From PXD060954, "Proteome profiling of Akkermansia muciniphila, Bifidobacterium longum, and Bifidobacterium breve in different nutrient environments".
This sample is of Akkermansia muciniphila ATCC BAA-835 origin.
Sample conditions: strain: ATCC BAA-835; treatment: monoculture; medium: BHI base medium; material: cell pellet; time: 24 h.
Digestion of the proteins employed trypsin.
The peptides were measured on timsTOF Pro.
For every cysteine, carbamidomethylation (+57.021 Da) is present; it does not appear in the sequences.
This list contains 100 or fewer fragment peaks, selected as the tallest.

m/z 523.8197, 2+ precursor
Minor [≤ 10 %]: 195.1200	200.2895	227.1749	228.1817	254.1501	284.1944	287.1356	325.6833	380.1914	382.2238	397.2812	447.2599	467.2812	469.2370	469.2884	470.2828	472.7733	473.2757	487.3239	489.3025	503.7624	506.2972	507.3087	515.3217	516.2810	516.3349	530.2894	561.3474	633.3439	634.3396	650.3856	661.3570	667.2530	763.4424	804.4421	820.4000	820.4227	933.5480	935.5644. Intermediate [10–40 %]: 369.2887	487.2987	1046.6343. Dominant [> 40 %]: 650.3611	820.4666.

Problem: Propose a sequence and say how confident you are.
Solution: LLGIYSKPR (confident, 99%)

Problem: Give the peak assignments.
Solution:
y_7: 820.4666
y_5: 650.3611
p: 1046.6343
y_4: 487.2987
y_8++: 467.2812
b_2: 227.1749
y_8: 933.5480
y_6++: 382.2238
y_6: 763.4424
b_4: 397.2812
y_5++: 325.6833
int(LGIY): 447.2599
y_4-H2O: 469.2884
b_3: 284.1944
y_5-NH3: 633.3439

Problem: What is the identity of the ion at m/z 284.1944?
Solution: Peak m/z 284.1944 -> b_3: the first 3 residues (LLG), charge 1+.

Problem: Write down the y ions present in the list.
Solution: y4, y5, y6, y7 and y8.